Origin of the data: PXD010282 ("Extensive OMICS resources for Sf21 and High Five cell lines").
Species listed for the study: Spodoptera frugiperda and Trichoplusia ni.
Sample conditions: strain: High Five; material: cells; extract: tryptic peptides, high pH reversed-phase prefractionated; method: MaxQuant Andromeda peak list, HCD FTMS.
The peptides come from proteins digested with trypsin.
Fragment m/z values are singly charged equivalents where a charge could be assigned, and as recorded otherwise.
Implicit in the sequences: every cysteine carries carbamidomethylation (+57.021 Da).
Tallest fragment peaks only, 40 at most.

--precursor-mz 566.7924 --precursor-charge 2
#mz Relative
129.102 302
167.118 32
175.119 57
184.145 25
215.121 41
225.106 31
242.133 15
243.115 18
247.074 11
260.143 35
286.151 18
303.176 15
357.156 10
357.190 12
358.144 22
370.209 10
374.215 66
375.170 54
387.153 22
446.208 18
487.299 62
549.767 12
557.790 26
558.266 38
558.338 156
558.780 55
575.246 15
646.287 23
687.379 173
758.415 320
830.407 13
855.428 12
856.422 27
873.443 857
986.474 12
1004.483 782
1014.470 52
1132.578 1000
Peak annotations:
y1 +R 175.119
y2 +Q 303.176
y3 +A 374.215
y4 +I 487.299
y5 +A 558.338
y6 +E 687.379
y7 +A 758.415
y8 +D 873.443
y9 +M 1004.483
b2 +KM 260.143
b3 +D 375.170
b4 +A 446.208
b5 +E 575.246
b6 +A 646.287
b8 +IA 830.407
y2-NH3 286.151
y3-NH3 357.190
y8-H2O 855.428
y8-NH3 856.422
y9-H2O 986.474
b2-H2O 242.133
b2-NH3 243.115
b3-H2O 357.156
b3-NH3 358.144
prec-H2O++ 557.790
prec 1132.578
internal-MD 247.074
internal-DAEA 387.153
Hits: {"KMDAEAIAQR": "99%"}
Modifications: none | Theoretical neutral mass: 1131.5706 Da | Precursor mass error: -0.3 ppm | Share of listed intensity explained: 87% | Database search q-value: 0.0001 | Protein match: Eukaryotic translation initiation factor 3 subunit A (LOC113502878, A0A7E5WI27) | Location: 667-676 | Measured neutral mass: 1131.570 Da | Residues whose order the peaks leave open: none